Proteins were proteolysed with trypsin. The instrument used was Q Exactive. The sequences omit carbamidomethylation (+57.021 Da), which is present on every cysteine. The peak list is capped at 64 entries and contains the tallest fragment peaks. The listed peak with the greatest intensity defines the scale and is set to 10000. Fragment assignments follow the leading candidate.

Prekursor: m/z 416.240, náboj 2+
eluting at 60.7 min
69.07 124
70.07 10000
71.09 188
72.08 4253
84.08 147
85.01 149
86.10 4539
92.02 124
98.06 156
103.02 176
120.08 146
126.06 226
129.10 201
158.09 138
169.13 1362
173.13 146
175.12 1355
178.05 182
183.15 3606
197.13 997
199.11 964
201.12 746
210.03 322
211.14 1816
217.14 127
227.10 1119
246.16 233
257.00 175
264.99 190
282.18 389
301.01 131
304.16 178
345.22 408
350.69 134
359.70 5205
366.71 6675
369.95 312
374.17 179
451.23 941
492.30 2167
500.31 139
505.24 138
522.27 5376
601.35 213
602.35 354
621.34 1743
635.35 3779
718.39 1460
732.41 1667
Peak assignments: imm. P = 70.07; imm. V = 72.08; imm. L/I = 86.10; imm. F = 120.08; y1-NH3 = 158.09; a2 = 169.13; y1 = 175.12; int PL-CO = 183.15; b2 = 197.13; int PL = 211.14; int PLA = 282.18; y2 = 304.16; y6++ = 366.71; y3 = 451.23; y4-NH3 = 505.24; y4 = 522.27; y5 = 635.35; y6 = 732.41
Possible peptides: {"VPLAFER": "confident, 99%"}
PTMs: none
Share of listed intensity explained: 72%
Order taken from the database: none